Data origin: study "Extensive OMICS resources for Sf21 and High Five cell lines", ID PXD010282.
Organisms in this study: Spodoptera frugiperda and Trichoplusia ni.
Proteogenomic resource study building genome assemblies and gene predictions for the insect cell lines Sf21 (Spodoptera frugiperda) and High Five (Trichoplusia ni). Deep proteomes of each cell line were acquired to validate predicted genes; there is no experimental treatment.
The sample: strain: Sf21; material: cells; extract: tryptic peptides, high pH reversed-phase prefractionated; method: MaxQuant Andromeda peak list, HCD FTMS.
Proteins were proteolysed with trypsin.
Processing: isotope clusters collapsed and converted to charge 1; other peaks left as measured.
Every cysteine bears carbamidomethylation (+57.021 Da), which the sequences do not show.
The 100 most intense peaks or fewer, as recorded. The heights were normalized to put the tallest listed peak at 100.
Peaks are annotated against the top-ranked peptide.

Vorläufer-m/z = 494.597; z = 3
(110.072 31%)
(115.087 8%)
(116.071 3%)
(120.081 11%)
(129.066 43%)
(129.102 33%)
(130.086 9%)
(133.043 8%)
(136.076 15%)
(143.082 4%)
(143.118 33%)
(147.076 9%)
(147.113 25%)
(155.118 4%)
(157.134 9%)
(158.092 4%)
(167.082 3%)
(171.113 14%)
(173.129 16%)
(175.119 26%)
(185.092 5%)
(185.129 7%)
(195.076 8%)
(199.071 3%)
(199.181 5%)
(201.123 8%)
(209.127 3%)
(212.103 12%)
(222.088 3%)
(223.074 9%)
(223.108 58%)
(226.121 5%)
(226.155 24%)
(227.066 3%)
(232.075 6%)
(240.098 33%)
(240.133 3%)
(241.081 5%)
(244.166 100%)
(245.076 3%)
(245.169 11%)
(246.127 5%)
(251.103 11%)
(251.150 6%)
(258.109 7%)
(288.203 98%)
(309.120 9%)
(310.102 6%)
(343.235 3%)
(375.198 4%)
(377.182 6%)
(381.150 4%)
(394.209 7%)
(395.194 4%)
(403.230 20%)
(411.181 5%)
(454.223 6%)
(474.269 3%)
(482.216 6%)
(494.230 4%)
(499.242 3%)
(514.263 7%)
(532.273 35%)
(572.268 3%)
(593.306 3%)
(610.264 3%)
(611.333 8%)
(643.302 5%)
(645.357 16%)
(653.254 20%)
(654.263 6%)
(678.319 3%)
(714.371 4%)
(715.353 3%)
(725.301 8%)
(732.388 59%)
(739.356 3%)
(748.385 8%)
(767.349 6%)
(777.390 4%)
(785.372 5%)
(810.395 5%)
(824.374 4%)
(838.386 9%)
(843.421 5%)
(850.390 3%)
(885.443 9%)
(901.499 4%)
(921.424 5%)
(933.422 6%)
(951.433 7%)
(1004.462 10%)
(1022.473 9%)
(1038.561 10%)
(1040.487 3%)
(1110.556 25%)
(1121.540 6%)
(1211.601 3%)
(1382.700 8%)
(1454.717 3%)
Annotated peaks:
y1 147.113
y2 244.166
y3 343.235
y8 901.499
y9 1038.561
y12 1382.700
b2 171.113
b7 824.374
y1-H2O 129.102
y1-NH3 130.086
y2-H2O 226.155
b10-H2O 1121.540
a2 143.118
HQD internal 381.150
CLH internal 411.181
ACLH internal 482.216
immonium H 110.072
immonium C(cam) 133.043
y2 isotope 245.169
Proposed peptide: VACLHQDLTTVPK
ID confidence: 0.99
Other contenders: n/a
Chemical formula: C64H108N18O20S
Theoretical neutral mass: 1480.7708 Da
Intensity explained: 29%
Protein: Hemolin (LOC118266710, A0A9R0D0U6)
Residues: 35-47
Protein's organism: Spodoptera frugiperda
Order not shown by the fragments: C3-L4, Q6-D7, L8-T10